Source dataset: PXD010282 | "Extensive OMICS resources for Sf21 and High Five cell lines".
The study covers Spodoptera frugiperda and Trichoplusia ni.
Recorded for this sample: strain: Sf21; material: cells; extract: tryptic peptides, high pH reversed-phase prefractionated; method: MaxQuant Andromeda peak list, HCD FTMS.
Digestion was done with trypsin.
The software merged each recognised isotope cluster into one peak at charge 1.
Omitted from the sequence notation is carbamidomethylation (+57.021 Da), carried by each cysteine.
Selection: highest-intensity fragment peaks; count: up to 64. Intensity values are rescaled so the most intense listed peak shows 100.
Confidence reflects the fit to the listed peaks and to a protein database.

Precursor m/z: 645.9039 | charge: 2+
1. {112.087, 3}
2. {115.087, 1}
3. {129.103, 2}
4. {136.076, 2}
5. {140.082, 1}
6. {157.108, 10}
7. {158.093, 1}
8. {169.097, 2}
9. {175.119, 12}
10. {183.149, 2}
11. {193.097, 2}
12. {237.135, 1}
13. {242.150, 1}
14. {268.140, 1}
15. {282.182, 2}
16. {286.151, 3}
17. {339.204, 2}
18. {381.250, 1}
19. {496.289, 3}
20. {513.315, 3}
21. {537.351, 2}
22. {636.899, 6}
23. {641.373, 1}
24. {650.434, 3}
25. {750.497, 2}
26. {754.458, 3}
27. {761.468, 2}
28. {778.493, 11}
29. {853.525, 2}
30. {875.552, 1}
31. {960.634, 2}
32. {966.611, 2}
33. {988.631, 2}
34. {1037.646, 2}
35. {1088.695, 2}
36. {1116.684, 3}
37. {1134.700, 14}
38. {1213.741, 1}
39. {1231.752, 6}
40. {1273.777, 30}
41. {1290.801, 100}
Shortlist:
* RPALVLQPLQR (firm)
Modifications: none | Molecular formula: C58H103N19O14 | Theoretical neutral mass: 1289.7932 Da | Mass error: +0.0 ppm | Share of listed intensity explained: 80% | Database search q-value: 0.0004 | Residues whose order the peaks leave open: none
Peak assignments:
1. {112.087, 3} [immonium R-17]
2. {115.087, 1} [unknown]
3. {129.103, 2} [unknown]
4. {136.076, 2} [unknown]
5. {140.082, 1} [unknown]
6. {157.108, 10} [y1-18]
7. {158.093, 1} [y1-17]
8. {169.097, 2} [unknown]
9. {175.119, 12} [y1]
10. {183.149, 2} [unknown]
11. {193.097, 2} [unknown]
12. {237.135, 1} [b2-17]
13. {242.150, 1} [unknown]
14. {268.140, 1} [unknown]
15. {282.182, 2} [int(PAL)]
16. {286.151, 3} [y2-17]
17. {339.204, 2} [int(LQP)]
18. {381.250, 1} [int(PALV)]
19. {496.289, 3} [y4-17]
20. {513.315, 3} [y4]
21. {537.351, 2} [b5]
22. {636.899, 6} [p-18^2+]
23. {641.373, 1} [y5]
24. {650.434, 3} [b6]
25. {750.497, 2} [a7]
26. {754.458, 3} [y6]
27. {761.468, 2} [b7-17]
28. {778.493, 11} [b7]
29. {853.525, 2} [y7]
30. {875.552, 1} [b8]
31. {960.634, 2} [a9]
32. {966.611, 2} [y8]
33. {988.631, 2} [b9]
34. {1037.646, 2} [y9]
35. {1088.695, 2} [a10]
36. {1116.684, 3} [b10]
37. {1134.700, 14} [y10]
38. {1213.741, 1} [unknown]
39. {1231.752, 6} [unknown]
40. {1273.777, 30} [unknown]
41. {1290.801, 100} [p]